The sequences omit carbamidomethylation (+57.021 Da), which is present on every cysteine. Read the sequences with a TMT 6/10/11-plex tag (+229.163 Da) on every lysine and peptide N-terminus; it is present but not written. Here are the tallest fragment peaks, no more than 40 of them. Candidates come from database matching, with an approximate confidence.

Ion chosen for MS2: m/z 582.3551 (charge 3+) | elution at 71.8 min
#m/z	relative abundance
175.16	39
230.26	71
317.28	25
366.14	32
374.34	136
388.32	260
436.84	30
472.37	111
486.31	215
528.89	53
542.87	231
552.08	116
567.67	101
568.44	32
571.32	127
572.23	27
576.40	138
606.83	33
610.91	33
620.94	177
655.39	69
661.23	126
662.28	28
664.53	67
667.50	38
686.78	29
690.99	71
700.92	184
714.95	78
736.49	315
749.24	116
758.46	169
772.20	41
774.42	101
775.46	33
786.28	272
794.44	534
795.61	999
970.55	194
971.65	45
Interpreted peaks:
175.16 y(1)
661.23 y(6)
774.42 y(7)
970.55 y(9)
664.53 y(10)(2+)
714.95 y(11)(2+)
317.28 b(1)
436.84 b(4)(2+)
542.87 b(6)(2+)
571.32 b(7)(2+)
620.94 b(8)(2+)
700.92 b(9)(2+)
736.49 b(10)(2+)
786.28 b(11)(2+)
758.46 b(3)-NH3
576.40 prec-H2O(3+)
662.28 y(6) 13C
Possible sequences:
- STKPVIGVCAVR, probability 99%
Modifications: only the fixed ones
Formula: C71[13C]8H139N19[15N]2O20S
Error: -0.0 ppm
Bonds covered: 11 of 11
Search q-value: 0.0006
Protein match: Cobalamin synthesis protein P47K (PAPYR_6463, A0ABQ8UME8)
Protein positions: 679-690
Precursor neutral mass: 1744.043 Da

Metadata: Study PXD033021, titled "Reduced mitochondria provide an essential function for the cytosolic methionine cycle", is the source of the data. The material is from Paratrimastix pyriformis. The sample: material: cells; tmt channels: differential centrifugation subcellular fractions (LOPIT). Protein digestion was performed with trypsin. The measurements used Orbitrap Fusion as the mass spectrometer and CID for fragmentation. Low-resolution MS/MS; allow 0.5 m/z on fragment masses.